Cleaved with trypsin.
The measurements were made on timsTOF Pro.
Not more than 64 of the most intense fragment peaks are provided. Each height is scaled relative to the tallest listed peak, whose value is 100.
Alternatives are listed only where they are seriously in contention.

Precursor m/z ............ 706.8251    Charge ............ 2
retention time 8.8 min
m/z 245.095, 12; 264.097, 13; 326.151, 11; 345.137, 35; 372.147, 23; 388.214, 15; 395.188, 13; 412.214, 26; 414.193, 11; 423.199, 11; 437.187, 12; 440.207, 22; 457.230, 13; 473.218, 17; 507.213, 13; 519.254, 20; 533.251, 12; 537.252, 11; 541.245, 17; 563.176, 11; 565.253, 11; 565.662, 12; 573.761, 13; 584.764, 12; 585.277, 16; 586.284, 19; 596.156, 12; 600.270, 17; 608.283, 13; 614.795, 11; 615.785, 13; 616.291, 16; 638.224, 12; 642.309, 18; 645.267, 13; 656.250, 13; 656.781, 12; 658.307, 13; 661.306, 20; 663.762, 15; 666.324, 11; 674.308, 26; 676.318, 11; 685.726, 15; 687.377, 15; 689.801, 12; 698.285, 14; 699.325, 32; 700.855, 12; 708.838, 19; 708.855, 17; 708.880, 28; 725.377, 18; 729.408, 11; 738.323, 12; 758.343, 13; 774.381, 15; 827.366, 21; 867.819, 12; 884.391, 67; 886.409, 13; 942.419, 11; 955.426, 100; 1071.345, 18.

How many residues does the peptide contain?
It has 13 residues.

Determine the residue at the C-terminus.
F, that is, phenylalanine.

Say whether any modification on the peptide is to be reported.
Modifications to report: none.

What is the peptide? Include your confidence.
* ENTIAGANHTHTF (confident)

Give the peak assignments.
b3 at 345.137 | y7^2+ at 414.193 | b4-H2O at 440.207 | b11-NH3^2+ at 565.253 | b11^2+ at 573.761 | y11^2+ at 585.277 | b6 at 586.284 | b12-NH3^2+ at 615.785 | b12-NH3^2+ isotope at 616.291 | y12^2+ at 642.309 | y6-H2O at 738.323 | y7 at 827.366 | y8 at 884.391 | y9 at 955.426

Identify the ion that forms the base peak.
m/z 955.426 is y9: the last 9 residues (AGANHTHTF), charge 1+.